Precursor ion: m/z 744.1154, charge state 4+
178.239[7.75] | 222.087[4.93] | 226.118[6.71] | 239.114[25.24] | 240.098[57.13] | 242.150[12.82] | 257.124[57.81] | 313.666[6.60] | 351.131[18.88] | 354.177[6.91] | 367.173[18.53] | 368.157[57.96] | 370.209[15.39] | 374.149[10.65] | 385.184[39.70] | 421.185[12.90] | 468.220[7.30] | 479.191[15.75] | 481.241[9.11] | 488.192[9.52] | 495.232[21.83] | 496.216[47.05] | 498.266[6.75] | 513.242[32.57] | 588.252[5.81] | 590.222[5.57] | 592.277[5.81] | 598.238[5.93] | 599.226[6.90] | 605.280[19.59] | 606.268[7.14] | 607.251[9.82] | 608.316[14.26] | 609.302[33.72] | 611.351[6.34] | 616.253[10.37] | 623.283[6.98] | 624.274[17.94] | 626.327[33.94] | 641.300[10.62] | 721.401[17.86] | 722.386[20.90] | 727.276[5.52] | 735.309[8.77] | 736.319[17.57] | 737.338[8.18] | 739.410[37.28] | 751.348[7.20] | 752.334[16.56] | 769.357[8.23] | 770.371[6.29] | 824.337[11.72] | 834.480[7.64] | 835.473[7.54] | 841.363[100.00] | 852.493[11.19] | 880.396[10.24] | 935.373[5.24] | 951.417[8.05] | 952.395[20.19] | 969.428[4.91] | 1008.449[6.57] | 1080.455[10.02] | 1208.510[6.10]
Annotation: 841.363 = y7, 368.157 = b3-NH3, 257.124 = b2, 240.098 = b2-NH3, 496.216 = b4-NH3, 385.184 = b3, 739.410 = b6, 626.327 = b5, 609.302 = b5-NH3, 513.242 = b4, 239.114 = b2-H2O, 495.232 = b4-H2O, 722.386 = b6-NH3, 952.395 = y8-NH3, 605.280 = int(PQQNH), 367.173 = b3-H2O, 721.401 = b6-H2O, 736.319 = int(PQQNHM), 370.209 = int(QQL), 608.316 = b5-H2O, 421.185 = y7++, 242.150 = int(QL), 824.337 = y7-NH3, 852.493 = b7, 374.149 = y3, 616.253 = y5, 1080.455 = y9-NH3, 488.192 = y4, 951.417 = y8-H2O, 834.480 = b7-H2O, 835.473 = b7-NH3, 468.220 = int(PQQN), 354.177 = int(QQP), 599.226 = y5-NH3, 498.266 = int(QQQL), 226.118 = int(QP), 1208.510 = y10-NH3, 598.238 = y5-H2O, 727.276 = y6-NH3, 969.428 = y8
Peptide: QQQQLLIQQQQQQQQQQPQQNHMS - 0.90
PTMs: none | Elemental formula: C121H197N43O43S | Monoisotopic mass: 2972.4271 Da | Error: +1.8 ppm | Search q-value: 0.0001 | Protein's organism: Mus musculus | Order not shown by the fragments: P18-Q19, H22-S24

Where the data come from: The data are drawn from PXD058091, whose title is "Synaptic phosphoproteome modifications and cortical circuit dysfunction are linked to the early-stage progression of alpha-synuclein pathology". The origin of the sample is Mus musculus. Recorded for this sample: strain: C57; material: sensorimotor cortex homogenate; treatment: alpha-synuclein preformed fibrils; time: 3 months post-injection; extract: phosphopeptide enrichment (PolyMAC). Protein cleavage by trypsin. Mass spectrometer: Orbitrap Fusion Lumos. Fragmentation method: HCD.